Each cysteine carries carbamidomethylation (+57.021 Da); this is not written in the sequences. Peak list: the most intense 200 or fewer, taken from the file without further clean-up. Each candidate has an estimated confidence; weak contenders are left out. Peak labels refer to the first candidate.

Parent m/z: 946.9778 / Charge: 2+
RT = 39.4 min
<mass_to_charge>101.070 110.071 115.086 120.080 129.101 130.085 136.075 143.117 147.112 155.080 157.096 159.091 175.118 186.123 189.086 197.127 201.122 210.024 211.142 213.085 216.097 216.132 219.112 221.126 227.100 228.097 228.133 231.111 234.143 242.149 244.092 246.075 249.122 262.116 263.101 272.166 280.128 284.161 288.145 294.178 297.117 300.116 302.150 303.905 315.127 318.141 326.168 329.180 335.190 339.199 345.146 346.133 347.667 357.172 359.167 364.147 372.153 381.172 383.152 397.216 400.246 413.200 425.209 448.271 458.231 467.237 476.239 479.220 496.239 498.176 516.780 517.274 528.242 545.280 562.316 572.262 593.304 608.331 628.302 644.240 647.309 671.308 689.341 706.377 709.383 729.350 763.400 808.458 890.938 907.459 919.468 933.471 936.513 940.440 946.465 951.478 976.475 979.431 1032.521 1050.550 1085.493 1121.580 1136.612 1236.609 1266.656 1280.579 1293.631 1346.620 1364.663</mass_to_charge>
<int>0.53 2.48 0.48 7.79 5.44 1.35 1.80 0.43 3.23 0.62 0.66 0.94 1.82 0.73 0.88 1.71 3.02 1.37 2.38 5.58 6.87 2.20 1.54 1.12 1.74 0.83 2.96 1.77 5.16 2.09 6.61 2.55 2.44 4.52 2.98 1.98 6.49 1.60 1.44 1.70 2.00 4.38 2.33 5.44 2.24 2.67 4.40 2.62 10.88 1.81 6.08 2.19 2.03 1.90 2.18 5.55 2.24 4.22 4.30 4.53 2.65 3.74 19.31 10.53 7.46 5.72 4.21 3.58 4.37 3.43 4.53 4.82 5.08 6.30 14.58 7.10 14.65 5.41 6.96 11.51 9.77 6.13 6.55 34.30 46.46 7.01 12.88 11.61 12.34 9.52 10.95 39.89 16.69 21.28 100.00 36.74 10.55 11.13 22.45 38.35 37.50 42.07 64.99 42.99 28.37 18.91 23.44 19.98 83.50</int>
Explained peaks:
147.112: y(1)+
234.143: y(2)+
335.190: y(3)+
448.271: y(4)+
562.316: y(5)+
709.383: y(6)+
808.458: y(7)+
936.513: y(8)+
1136.612: y(10)+
211.142: b(2)+
326.168: b(3)+
413.200: b(4)+
1085.493: b(10)+
129.101: y(1)-H2O+
130.085: y(1)-NH3+
216.132: y(2)-H2O+
516.780: y(9)-NH3++
496.239: b(5)-H2O+
300.116: internal PDS
329.180: internal SLQ
101.070: Imm-Q
120.080: Imm-F
ID: LPDSTNESLQVFNLTSK
Conf.: confident
PTMs: none
Molecular formula: C82H133N21O30
Precursor mass error: -6.2 ppm
Share of listed intensity explained: 23%
Cleavages seen: 12 of 16
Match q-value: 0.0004
Measured neutral mass: 1891.941 Da
Stretches of unproven order: L1-P2, T5-E7, S8-L9

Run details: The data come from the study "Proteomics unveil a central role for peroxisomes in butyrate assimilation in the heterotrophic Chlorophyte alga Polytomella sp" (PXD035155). organism=Polytomella sp. SAG 198.80. Conditions of this sample: strain: SAG 198.80; material: cells; medium: HAP medium with acetate (1 gC/L); time: exponential growth phase. Cleaved with trypsin. Instrument of acquisition: Q Exactive HF.